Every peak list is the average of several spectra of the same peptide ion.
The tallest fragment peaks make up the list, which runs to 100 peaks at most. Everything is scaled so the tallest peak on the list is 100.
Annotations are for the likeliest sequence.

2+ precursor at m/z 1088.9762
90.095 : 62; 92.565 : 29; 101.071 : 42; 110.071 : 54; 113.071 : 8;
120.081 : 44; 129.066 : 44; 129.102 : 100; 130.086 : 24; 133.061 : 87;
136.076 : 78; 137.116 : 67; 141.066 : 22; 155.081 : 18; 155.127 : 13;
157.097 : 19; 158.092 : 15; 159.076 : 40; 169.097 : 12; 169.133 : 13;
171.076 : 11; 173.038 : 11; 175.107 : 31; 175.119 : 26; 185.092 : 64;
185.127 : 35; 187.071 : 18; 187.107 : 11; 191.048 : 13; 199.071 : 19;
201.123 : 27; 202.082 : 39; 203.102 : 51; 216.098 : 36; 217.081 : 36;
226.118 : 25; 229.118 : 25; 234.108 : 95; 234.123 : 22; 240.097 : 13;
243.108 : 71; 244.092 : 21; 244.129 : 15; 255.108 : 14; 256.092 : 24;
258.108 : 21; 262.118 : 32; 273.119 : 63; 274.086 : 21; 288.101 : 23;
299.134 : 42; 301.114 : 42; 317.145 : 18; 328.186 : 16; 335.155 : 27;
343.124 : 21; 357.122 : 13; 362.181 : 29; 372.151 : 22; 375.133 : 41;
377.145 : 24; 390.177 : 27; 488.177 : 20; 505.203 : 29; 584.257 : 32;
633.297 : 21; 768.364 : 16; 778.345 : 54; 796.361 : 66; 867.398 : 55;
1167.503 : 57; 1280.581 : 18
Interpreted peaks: [(133.061, "y1 +N"), (234.108, "y2 +T"), (335.155, "y3 +T"), (129.066, "b2 +GA"), (243.108, "b3 +N"), (390.177, "b4 +F"), (505.203, "b5 +D"), (633.297, "b6 +K"), (796.361, "b7 +Y"), (867.398, "b8 +A"), (1167.503, "b11 +GQD"), (584.257, "b11(2+)"), (1280.581, "b12 +I"), (216.098, "y2-18"), (217.081, "y2-17"), (317.145, "y3-18"), (488.177, "b5-17"), (778.345, "b7-18"), (101.071, "a2"), (362.181, "a4"), (768.364, "a7"), (301.114, "internal-GQD"), (328.186, "internal-DIV"), (372.151, "internal-AGQD"), (377.145, "internal-NFD"), (120.081, "immonium F"), (136.076, "immonium Y")]
Peptide call: GANFDKYAGQDIVSN(deam)ASCTTN, probability 0.99
Mods: deamidation on N15 | Backbone bonds with an ion: 12 of 20 | From protein: Glyceraldehyde-3-phosphate dehydrogenase A (gapA, P0A9B2) | Protein positions: 133-153

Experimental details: Material from Escherichia coli was analysed. Fragmentation: HCD.